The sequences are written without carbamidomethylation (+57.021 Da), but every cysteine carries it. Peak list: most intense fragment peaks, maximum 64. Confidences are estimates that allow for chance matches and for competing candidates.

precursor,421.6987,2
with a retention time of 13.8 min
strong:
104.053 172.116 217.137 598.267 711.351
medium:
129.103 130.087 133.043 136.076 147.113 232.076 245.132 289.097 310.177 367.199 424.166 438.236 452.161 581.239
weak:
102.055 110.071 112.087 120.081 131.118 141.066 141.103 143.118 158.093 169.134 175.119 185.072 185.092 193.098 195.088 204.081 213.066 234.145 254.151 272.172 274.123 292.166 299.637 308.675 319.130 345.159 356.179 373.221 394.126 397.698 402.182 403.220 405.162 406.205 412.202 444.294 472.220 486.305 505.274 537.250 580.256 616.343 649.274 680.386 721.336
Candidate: MICAGYK (confidence 99%)
Modified residues: only the fixed ones; Elemental formula: C36H59N9O10S2; Calculated mass: 841.3826 Da; Backbone bonds with an ion: 6 of 6; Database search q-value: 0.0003; Precursor neutral mass: 841.383 Da
Fragment ions: {"y1": 147.11, "y2": 310.18, "y3": 367.20, "y4": 438.24, "y5": 598.27, "y5++": 299.64, "y6": 711.35, "y6++": 356.18, "b2": 245.13, "b3": 405.16, "y1-H2O": 129.10, "y1-NH3": 130.09, "y2-H2O": 292.17, "y5-NH3": 581.24, "a2": 217.14, "int CA-CO": 204.08, "int CA": 232.08, "int IC": 274.12, "int CAG": 289.10, "int ICA": 345.16, "int ICAG": 402.18, "int CAGY": 452.16, "immonium M": 104.05, "immonium C(cam)": 133.04, "immonium Y": 136.08}

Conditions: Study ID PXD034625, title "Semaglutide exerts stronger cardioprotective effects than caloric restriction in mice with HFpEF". Sample species: Mus musculus. Recorded for this sample: material: blood plasma. Enzymatic digestion was performed using trypsin. Ions fragmented via HCD.